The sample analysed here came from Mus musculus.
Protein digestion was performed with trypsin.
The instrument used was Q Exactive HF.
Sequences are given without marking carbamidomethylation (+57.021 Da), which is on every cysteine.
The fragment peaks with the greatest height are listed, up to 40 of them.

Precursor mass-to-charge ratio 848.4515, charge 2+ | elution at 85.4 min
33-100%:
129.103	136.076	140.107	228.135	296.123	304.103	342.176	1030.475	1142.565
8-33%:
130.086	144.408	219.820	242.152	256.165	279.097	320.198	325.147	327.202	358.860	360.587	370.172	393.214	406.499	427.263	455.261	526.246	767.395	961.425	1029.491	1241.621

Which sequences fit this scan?
LNNLVLFDK[+42.0106]ATYDK
Conf.: 99%

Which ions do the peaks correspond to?
526.246: y4, 767.395: y6, 1029.491: y8, 1142.565: y9, 1241.621: y10, 228.135: b2, 342.176: b3, 455.261: b4, 129.103: y1-H2O, 130.086: y1-NH3, 325.147: b3-NH3, 427.263: a4, 242.152: int. K[+42.0106]A, 279.097: int. YD, 327.202: int. NLV, 136.076: imm. Y

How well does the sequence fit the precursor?
Theory gives m/z 848.4512; the error is then +0.3 ppm.